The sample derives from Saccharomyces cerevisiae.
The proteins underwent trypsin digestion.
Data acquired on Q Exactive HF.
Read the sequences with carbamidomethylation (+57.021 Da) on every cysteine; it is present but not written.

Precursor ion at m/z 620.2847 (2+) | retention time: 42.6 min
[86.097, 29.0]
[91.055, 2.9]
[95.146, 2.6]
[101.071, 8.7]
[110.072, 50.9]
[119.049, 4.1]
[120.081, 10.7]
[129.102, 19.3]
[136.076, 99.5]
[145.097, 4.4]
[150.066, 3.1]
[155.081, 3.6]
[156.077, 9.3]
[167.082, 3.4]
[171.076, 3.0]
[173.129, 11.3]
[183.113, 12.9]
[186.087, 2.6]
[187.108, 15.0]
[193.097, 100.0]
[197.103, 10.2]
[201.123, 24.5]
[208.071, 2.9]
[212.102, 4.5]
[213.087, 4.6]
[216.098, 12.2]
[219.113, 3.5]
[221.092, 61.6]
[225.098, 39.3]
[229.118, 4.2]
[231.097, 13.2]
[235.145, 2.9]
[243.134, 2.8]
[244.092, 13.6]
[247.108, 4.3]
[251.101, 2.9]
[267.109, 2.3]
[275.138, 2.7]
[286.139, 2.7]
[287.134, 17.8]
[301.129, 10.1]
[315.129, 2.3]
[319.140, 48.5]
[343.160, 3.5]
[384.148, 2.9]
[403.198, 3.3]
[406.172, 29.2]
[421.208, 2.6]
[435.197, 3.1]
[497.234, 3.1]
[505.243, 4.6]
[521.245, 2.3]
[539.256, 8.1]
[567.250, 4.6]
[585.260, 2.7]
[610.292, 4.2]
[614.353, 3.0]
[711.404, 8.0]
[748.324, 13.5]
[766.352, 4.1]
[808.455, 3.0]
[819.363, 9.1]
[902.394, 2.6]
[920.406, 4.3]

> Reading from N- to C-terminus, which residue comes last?
Y = tyrosine.

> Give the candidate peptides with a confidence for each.
GYVTAGGEVSHY
Match confidence: secure

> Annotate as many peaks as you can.
110.07  imm H
136.08  imm Y
173.13  int(VT-CO)
183.11  int(VT-H2O)
186.09  int(AGG)
187.11  int(VS)
193.10  a2
197.10  int(SH-CO)
201.12  int(VT)
221.09  b2
225.10  int(SH)
229.12  int(EV)
244.09  int(GGE)
286.14  int(GEV)
287.13  int(TAGG)
301.13  y2-H2O
315.13  int(AGGE)
319.14  y2
343.16  int(GGEV)
403.20  b4-H2O
406.17  y3
421.21  b4
505.24  y4
748.32  y7
819.36  y8
902.39  y9-H2O
920.41  y9